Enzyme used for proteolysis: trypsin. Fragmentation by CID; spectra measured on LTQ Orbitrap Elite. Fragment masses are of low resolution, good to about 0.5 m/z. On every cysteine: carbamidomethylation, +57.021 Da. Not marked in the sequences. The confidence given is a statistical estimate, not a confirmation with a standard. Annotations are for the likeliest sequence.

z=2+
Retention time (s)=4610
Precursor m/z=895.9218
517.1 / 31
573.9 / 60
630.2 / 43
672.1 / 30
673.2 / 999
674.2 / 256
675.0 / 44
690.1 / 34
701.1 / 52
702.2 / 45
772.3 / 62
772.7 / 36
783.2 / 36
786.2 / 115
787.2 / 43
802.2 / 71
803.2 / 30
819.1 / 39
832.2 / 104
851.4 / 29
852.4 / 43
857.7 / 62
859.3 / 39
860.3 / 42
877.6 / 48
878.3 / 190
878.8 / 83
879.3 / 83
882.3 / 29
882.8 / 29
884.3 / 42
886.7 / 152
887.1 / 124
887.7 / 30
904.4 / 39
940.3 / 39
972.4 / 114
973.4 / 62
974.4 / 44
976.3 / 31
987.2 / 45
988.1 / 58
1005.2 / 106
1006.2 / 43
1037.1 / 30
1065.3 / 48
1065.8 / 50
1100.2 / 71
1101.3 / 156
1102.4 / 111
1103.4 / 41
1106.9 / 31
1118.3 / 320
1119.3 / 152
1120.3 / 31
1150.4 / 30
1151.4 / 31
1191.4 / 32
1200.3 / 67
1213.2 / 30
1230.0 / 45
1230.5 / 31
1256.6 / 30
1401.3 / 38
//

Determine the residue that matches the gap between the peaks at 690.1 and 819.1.
Observed 129.0, residue mass 129.0, matched to glutamate (E).

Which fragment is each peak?
673.2 (y5), 786.2 (y6 +I), 972.4 (y8 +GE), 1200.3 (y10 +VE), 832.2 (y14^2+), 690.1 (b6), 819.1 (b7 +E), 1005.2 (b9 +GE), 1118.3 (b10 +I), 672.1 (b6-H2O), 802.2 (b7-NH3), 859.3 (b8-NH3), 987.2 (b9-H2O), 988.1 (b9-NH3), 1100.2 (b10-H2O), 1101.3 (y9 or b10-NH3), 886.7 (parent-H2O^2+), 674.2 (y5 isotope), 787.2 (y6 isotope), 803.2 (b7-NH3 isotope), 973.4 (y8 isotope), 1006.2 (b9 isotope), 1119.3 (b10 isotope)

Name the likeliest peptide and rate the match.
* QAFEDVEGEIPWNTR - very high, 99%

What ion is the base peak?
Ion: y5. m/z: 673.2. Corresponds to the last 5 residues (PWNTR), charge 1+.